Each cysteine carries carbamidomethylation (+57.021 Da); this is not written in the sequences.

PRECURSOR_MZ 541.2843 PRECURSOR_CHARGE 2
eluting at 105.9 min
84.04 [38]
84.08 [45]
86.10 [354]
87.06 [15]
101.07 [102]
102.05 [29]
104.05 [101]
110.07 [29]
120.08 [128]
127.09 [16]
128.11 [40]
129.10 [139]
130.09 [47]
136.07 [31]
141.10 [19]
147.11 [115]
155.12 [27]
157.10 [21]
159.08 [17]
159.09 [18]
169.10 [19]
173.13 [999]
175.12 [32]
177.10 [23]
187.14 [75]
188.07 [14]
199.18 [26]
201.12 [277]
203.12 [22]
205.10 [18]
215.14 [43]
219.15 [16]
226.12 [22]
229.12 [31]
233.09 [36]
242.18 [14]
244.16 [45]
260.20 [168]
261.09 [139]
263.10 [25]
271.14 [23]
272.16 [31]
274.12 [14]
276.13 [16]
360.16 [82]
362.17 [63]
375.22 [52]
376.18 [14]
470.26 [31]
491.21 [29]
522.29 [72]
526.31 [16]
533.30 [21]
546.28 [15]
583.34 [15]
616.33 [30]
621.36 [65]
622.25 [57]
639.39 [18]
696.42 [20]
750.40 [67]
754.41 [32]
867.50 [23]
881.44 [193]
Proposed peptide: TVMEVFDIK (almost certain)
Mods: none
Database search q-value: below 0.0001
Source protein: Glutathione S-transferase (GST3, M9P0A9)
Precursor neutral mass: 1080.554 Da
Fragment ions: 84.04 is Imm-E-H2O, 84.08 is Imm-K-NH3, 86.10 is Imm-L/I, 102.05 is Imm-E, 104.05 is Imm-M, 120.08 is Imm-F, 129.10 is y_1-H2O, 130.09 is y_1-NH3, 147.11 is y_1, 173.13 is a_2, 201.12 is b_2, 229.12 is int(EV), 233.09 is int(ME-CO), 242.18 is y_2-H2O, 260.20 is y_2, 261.09 is int(ME), 263.10 is int(FD), 360.16 is int(VME), 362.17 is int(VFD), 375.22 is y_3, 376.18 is int(EVF), 491.21 is int(EVFD), 522.29 is y_4, 621.36 is y_5, 750.40 is y_6, 881.44 is y_7
Probably mixed in: TGLLLLPEPK, charge 2, m/z 540.84; its peaks: 159.08 is b_2, 244.16 is y_2, 272.16 is b_3, 470.26 is y_4, 583.34 is y_5, 696.42 is y_6

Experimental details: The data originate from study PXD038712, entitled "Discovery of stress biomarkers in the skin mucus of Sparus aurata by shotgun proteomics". This one is from Sparus aurata. Proteins were proteolysed with trypsin. MS instrument: Q Exactive.